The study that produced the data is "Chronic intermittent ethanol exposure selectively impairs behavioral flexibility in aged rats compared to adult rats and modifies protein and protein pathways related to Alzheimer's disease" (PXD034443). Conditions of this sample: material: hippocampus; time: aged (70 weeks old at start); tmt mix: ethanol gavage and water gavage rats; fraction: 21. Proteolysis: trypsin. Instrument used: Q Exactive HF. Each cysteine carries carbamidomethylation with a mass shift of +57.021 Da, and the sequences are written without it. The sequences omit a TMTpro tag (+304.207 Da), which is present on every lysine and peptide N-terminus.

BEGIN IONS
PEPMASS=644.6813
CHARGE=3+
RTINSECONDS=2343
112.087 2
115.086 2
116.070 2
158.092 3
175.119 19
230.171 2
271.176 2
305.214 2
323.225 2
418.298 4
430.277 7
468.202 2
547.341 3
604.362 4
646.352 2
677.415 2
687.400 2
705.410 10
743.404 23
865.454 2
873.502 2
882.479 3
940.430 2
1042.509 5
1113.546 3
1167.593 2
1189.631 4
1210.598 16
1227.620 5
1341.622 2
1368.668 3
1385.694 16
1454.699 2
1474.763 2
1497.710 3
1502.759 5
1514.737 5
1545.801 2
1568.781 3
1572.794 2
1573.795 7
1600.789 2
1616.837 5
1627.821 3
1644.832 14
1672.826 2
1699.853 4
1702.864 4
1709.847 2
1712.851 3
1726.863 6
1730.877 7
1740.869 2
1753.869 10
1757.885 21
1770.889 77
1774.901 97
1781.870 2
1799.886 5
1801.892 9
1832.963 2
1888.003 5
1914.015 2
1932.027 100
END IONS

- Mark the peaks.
  175.119 -> y1 +R, 430.277 -> y4 +AAL, 646.352 -> y6 +SE, 743.404 -> y7 +P, 1227.620 -> y11, 1385.694 -> y13 +GT, 1514.737 -> y14 +E, 418.298 -> b1 +L, 547.341 -> b2 +E, 604.362 -> b3 +G, 705.410 -> b4 +T, 873.502 -> b6 +PA, 1189.631 -> b8 +CR, 1502.759 -> b11 +PSE, 1573.795 -> b12 +A, 1644.832 -> b13 +A, 158.092 -> y1-NH3, 271.176 -> y2-NH3, 882.479 -> y8-NH3, 1042.509 -> y9-NH3, 1113.546 -> y10-NH3, 1210.598 -> y11-NH3, 1368.668 -> y13-NH3, 1497.710 -> y14-NH3, 687.400 -> b4-H2O, 677.415 -> a4, 1474.763 -> a11, 1545.801 -> a12, 1616.837 -> a13, 1932.027 -> prec, 112.087 -> imm. R-NH3, 305.214 -> intact tag

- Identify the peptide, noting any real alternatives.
  LEGTPACRPSEAALR
Estimated confidence: 99%

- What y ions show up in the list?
  y1, y4, y6, y7, y11, y13 and y14.